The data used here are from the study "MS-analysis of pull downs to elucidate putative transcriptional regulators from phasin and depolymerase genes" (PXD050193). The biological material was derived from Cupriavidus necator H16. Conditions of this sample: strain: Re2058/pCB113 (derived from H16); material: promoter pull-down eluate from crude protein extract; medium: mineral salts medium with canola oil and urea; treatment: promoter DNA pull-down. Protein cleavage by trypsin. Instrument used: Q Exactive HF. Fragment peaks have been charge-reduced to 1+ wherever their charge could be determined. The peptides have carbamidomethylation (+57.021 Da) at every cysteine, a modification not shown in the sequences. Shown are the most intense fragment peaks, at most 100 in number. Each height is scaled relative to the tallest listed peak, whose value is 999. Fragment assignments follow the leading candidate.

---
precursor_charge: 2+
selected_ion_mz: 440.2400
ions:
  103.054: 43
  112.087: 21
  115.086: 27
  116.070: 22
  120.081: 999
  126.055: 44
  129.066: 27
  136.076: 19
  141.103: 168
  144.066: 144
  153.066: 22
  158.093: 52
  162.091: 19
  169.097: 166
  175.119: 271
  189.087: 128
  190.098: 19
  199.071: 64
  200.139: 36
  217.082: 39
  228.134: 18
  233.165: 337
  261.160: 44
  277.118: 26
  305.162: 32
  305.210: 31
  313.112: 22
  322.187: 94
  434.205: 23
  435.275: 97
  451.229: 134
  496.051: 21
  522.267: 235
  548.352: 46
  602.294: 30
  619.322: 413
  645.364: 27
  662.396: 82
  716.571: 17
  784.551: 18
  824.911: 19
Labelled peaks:
120.081  imm F
619.322  y_5
233.165  a_2
175.119  y_1
522.267  y_4
141.103  internal-PA-CO
169.097  internal-PA
451.229  y_3
158.093  y_1-NH3
261.160  b_2
602.294  y_5-NH3
277.118  internal-FE
434.205  y_3-NH3
112.087  imm R-NH3
Interpretation: LFPAFER (prob. 0.90)
Chemical formula: C43H62N10O10
Calculated mass: 878.4650 Da
Error: +0.5 ppm
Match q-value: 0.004
Source protein: Hemerythrin domain-containing protein (PHG264, Q7WX78)
Observed mass: 878.465 Da
Order not fixed by the main ion series: L1-F2, F5-E6